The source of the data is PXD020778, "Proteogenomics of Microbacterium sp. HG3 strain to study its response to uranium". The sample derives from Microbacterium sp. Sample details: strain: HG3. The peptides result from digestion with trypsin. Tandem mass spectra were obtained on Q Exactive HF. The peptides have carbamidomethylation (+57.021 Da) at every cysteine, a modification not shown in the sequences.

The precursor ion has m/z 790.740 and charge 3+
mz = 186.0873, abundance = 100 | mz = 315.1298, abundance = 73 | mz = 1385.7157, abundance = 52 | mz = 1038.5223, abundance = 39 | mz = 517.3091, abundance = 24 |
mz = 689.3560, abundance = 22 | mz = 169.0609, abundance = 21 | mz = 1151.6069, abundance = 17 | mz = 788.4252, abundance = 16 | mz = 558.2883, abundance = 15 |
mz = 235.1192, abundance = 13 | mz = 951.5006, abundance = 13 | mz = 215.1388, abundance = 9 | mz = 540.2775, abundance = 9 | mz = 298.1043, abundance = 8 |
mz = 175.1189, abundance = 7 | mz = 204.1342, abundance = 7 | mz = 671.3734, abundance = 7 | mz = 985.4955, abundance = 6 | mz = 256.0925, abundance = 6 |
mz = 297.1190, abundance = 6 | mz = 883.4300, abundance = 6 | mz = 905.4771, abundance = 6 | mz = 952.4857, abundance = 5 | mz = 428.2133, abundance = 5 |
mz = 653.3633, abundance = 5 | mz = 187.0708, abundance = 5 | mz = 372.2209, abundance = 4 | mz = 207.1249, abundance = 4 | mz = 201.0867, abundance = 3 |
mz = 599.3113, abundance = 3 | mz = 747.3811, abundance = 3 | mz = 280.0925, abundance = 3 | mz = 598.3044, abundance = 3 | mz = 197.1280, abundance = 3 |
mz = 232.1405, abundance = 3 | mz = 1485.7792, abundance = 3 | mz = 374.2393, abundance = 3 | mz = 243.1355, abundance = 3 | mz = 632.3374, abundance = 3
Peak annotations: 169.0609: b2-NH3, 175.1189: y1, 186.0873: b2, 187.0708: int(GE), 197.1280: int(VP), 201.0867: int(AE), 207.1249: int(PH-CO), 215.1388: int(TI), 232.1405: y2, 235.1192: int(PH), 243.1355: int(EI), 297.1190: b3-H2O, 298.1043: b3-NH3, 315.1298: b3, 372.2209: int(GSKV), 428.2133: b4, 517.3091: y5, 632.3374: y6, 689.3560: y7, 788.4252: y8, 985.4955: b10, 1038.5223: y10, 1151.6069: y11, 1385.7157: y13
Putative peptide: NAEIGEGSKVPHLSYVGDATIGR (confident)
PTMs: none
Elemental formula: C102H164N30O35
Cleavages seen: 12 of 22
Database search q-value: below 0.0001
Source protein: Bifunctional protein GlmU (glmU, A0AAD3ZY69)
Protein positions: 358-380
Precursor neutral mass: 2369.198 Da
Order not shown by the fragments: N1-A2, G5-V10, P11-H12, S14-Y15, A19-I21